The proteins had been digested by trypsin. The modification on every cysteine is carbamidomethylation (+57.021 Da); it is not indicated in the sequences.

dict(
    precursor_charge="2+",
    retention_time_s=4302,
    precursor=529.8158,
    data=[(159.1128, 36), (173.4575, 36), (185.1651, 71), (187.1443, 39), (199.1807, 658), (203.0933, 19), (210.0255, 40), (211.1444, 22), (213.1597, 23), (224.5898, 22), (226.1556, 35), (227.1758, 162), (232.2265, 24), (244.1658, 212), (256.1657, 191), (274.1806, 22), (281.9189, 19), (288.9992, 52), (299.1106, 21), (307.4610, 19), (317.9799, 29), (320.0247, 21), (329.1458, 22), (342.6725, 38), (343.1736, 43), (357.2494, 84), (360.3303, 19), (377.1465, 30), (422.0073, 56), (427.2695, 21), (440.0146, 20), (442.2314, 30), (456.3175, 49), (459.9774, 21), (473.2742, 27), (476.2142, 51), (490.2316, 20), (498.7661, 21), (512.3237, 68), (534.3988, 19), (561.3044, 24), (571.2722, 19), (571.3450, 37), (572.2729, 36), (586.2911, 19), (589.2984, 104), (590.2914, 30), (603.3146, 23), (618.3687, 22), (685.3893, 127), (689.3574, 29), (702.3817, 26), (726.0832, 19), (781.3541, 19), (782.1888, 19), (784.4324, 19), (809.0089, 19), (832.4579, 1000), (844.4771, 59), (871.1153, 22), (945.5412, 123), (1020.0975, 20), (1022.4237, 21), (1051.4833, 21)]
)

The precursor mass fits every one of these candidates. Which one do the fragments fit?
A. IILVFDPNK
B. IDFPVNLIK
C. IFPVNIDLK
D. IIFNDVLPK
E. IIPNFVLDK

Answer: D
b and y ions that find a matching peak: 4 for A, 3 for B, 2 for C, 11 for D and 4 for E.

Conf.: 0.99
Assigned peaks: internal VL-CO = 185.1651 | a(2) = 199.1807 | internal LP = 211.1444 | internal VL = 213.1597 | y(2)-H2O = 226.1556 | b(2) = 227.1758 | y(2) = 244.1658 | internal NDV = 329.1458 | y(3) = 357.2494 | internal FND = 377.1465 | internal NDVL = 442.2314 | y(4) = 456.3175 | y(8)++ = 473.2742 | internal FNDV = 476.2142 | internal IFND = 490.2316 | y(5) = 571.3450 | b(5)-NH3 = 586.2911 | b(5) = 603.3146 | y(6) = 685.3893 | b(6) = 702.3817 | y(7) = 832.4579 | y(8) = 945.5412